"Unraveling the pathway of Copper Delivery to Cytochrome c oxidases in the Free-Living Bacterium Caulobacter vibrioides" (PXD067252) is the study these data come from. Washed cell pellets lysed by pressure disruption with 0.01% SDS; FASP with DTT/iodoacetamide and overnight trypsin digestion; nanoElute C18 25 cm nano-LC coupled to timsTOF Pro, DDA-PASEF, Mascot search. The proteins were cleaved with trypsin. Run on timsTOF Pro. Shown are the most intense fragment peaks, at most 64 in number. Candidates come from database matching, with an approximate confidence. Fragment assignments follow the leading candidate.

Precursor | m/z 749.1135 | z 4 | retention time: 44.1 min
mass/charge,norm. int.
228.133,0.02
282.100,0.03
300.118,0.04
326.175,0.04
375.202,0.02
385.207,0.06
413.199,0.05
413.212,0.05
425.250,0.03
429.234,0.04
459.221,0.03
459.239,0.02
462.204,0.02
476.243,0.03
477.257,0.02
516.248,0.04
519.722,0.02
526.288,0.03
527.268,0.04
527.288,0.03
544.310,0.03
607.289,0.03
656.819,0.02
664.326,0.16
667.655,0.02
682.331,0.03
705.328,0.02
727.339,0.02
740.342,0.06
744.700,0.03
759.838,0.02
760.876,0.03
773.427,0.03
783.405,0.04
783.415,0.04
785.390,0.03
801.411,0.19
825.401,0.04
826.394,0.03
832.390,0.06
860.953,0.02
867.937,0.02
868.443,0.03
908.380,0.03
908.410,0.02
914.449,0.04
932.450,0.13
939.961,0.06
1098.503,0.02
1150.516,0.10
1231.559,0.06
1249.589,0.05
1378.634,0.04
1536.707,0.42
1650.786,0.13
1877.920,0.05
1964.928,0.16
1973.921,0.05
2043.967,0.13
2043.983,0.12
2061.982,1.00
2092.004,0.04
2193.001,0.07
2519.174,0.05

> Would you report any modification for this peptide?
No, there is none to report.

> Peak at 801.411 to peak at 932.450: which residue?
The match is methionine (M): gap 131.039, residue mass 131.040.

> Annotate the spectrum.
- 527.268: y5
- 664.326: y6
- 908.410: y8
- 1150.516: y10
- 1249.589: y11
- 1378.634: y12
- 740.342: y13++
- 1536.707: y14
- 825.401: y15++
- 1877.920: y17
- 1964.928: y18
- 2061.982: y19
- 2193.001: y20
- 228.133: b2
- 375.202: b3
- 476.243: b4
- 801.411: b7
- 932.450: b8
- 1231.559: b11
- 759.838: y14-H2O++
- 2043.967: y19-H2O
- 459.221: b4-NH3
- 783.405: b7-H2O
- 914.449: b8-H2O
- 300.118: internal PSD
- 413.199: internal PSDI
- 429.234: internal SDIL
- 526.288: internal PSDIL

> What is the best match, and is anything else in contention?
* VQFTPDLMPSDILGTEVLEEDHGTGHR: 0.99